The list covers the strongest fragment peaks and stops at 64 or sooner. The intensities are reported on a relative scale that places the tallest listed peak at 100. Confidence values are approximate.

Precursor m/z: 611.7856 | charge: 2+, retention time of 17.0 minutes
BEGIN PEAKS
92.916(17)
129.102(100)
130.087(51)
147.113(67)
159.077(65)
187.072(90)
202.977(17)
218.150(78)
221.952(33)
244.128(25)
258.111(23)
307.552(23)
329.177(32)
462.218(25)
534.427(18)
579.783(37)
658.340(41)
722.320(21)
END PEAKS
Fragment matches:
129.102 y1-H2O
130.087 y1-NH3
147.113 y1
159.077 a2
187.072 b2
218.150 y2
244.128 int(DK)
258.111 b3
329.177 y3-H2O
462.218 y4
579.783 precursor-CH4SO 2+
658.340 y6-CH4SO
Possible sequences:
  DAADKM[+15.9949]IDEAK (0.99)
Formula: C49H83N13O21S
Calculated monoisotopic mass: 1221.5547 Da

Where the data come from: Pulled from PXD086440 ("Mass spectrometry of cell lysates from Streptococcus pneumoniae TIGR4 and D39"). The study covers Streptococcus pneumoniae TIGR4 and Streptococcus pneumoniae D39. Sample details: strain: D39; genotype: wild type; material: cell lysate; extract: size-exclusion fractions 4-5, >10 kDa, SDS-PAGE band. The proteins had been digested by trypsin. Data acquired on Q Exactive HF.